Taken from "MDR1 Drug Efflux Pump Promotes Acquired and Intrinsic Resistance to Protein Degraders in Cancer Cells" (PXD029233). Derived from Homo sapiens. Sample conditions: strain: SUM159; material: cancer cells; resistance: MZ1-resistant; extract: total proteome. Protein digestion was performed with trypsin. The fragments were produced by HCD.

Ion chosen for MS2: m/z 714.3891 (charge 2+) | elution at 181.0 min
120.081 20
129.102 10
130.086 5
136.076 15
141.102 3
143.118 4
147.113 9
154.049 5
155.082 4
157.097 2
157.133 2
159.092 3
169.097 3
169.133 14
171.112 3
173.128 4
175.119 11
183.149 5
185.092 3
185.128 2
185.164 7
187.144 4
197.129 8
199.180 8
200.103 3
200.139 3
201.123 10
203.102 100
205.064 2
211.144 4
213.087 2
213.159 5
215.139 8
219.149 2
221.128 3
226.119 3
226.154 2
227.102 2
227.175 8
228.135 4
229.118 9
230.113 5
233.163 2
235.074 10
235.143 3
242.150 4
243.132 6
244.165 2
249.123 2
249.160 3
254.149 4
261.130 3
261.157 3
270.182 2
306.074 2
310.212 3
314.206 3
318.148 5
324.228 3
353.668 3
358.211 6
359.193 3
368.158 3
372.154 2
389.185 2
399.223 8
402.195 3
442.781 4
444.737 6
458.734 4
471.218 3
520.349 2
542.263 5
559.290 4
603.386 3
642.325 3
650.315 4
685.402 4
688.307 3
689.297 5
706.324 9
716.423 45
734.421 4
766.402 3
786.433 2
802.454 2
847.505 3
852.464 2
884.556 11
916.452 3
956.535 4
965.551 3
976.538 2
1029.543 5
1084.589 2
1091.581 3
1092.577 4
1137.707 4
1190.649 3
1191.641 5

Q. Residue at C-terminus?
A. That is serine (S).

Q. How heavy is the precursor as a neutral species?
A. 1426.764 Da, where the mass equals 2 times (m/z − 1.00728).

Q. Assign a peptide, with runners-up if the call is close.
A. {"QLM(ox)VAM(ox)PLLPVPS": 0.99}

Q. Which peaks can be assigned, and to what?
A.
| m/z | ion |
|---|---|
| 185.092 | y2-H2O |
| 203.102 | y2 |
| 242.150 | b2 |
| 310.212 | int(LPV) |
| 318.148 | int(M(ox)VA) |
| 324.228 | int(PLL) |
| 372.154 | b3-NH3 |
| 389.185 | b3 |
| 399.223 | y4 |
| 520.349 | int(PLLPV) |
| 542.263 | b5-NH3 |
| 559.290 | b5 |
| 642.325 | b6-CH4SO |
| 689.297 | b6-NH3 |
| 706.324 | b6 |
| 852.464 | b8-CH4SO |
| 965.551 | b9-CH4SO |
| 1029.543 | b9 |

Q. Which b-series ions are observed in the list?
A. b2, b3, b5, b6 and b9.

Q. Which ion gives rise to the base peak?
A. At m/z 203.102: y2, corresponding to the last 2 residues (PS), charge 1+.

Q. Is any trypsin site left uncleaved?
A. The peptide contains none.